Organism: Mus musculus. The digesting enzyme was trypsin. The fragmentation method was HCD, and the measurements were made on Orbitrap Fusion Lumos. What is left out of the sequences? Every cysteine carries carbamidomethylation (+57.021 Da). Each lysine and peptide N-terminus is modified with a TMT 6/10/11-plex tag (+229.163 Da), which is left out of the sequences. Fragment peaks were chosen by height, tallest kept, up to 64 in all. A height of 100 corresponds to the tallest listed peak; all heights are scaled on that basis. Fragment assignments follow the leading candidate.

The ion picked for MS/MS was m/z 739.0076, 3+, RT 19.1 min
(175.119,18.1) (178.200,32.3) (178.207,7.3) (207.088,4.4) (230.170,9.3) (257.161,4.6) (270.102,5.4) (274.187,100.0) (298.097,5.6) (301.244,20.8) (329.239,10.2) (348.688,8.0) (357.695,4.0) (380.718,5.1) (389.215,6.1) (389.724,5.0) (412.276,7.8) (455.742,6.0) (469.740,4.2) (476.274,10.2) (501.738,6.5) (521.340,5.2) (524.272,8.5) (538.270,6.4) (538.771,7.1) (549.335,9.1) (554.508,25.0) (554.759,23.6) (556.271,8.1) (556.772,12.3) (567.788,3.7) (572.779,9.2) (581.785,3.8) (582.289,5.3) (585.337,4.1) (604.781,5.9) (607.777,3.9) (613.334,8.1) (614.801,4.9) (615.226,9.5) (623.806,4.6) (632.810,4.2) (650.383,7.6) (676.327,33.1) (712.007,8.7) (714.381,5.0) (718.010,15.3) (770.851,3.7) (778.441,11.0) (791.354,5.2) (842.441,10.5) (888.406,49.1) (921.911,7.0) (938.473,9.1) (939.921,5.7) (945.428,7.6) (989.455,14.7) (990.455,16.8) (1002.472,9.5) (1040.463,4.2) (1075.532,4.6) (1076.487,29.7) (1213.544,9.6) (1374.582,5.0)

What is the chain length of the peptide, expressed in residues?
17 residues.

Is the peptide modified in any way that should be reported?
Yes, modified as follows: oxidation on M2.

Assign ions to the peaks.
175.12  y(1) +R
274.19  y(2) +V
389.22  y(3) +D
676.33  y(6) +SAE
791.35  y(7) +D
888.41  y(8) +P
989.46  y(9) +T
1076.49  y(10) +S
1213.54  y(11) +H
329.24  b(1) +V
476.27  b(2) +M(ox)
613.33  b(3) +H
714.38  b(4) +T
357.70  b(4)(2+)
842.44  b(5) +Q
1002.47  b(6) +C
501.74  b(6)(2+)
257.16  y(2)-NH3
412.28  b(2)-CH4SO
549.34  b(3)-CH4SO
650.38  b(4)-CH4SO
348.69  b(4)-H2O(2+)
778.44  b(5)-CH4SO
938.47  b(6)-CH4SO
1075.53  b(7)-CH4SO
604.78  b(8)-H2O(2+)
301.24  a(1)
585.34  a(3)
270.10  internal CH-CO
298.10  internal CH
615.23  internal PDSAED
230.17  whole tag
990.46  y(9)+i

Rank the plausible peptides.
VM(ox)HTQCHSTPDSAEDVR
Conf.: confident

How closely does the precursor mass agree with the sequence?
The deviation from the calculated m/z of 739.0072 is +0.6 ppm.

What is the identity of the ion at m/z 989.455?
The ion y(9) gives the peak at m/z 989.455; it corresponds to the last 9 residues (TPDSAEDVR), charge 1+.